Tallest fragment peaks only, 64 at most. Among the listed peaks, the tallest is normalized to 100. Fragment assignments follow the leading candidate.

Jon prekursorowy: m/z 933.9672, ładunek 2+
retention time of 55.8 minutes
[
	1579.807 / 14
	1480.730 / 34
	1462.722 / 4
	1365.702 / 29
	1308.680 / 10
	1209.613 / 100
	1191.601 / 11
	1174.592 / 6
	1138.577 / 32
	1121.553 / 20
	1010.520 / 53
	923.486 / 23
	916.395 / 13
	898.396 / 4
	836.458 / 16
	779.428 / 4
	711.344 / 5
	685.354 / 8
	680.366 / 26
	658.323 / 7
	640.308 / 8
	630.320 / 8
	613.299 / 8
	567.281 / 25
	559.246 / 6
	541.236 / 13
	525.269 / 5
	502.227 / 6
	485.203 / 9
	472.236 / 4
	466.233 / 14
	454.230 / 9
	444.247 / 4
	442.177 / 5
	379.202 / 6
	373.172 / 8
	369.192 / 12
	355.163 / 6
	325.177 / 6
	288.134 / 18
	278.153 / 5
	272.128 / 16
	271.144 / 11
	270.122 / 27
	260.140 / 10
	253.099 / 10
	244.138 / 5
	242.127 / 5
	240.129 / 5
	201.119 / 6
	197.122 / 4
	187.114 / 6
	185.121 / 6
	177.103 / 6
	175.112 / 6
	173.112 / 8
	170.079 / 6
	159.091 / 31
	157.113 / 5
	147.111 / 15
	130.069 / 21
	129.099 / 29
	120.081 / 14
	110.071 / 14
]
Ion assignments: none made
Potential peptides: no peptide assigned

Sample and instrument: This one is from Acipenser baerii. The sample: material: seminal plasma; treatment: LH-RH injection. The protein sample was treated with trypsin for digestion. Source instrument: Orbitrap Exploris 480.